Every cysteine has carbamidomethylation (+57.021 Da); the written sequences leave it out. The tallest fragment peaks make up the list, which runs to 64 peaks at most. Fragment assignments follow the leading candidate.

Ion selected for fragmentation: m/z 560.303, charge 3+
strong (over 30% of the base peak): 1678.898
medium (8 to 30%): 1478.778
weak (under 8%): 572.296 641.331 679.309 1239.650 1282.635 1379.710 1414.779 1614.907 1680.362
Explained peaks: 679.31 -> y5 | 572.30 -> y8^2+ | 1379.71 -> y10 | 1478.78 -> y11 | 1414.78 -> y11-64 | 1678.90 -> p
Hits:
#1 SIVVHHK(+86.04)IEM(+15.99)LDR (confidence 40%)
Observed mass: 1677.887 Da

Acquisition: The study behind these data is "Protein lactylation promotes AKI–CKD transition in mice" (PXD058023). In terms of species, the sample is from Mus musculus. Recorded for this sample: material: kidney. Proteolytic enzyme: trypsin. Source instrument: timsTOF Pro. Fragment peaks have been charge-reduced to 1+ wherever their charge could be determined.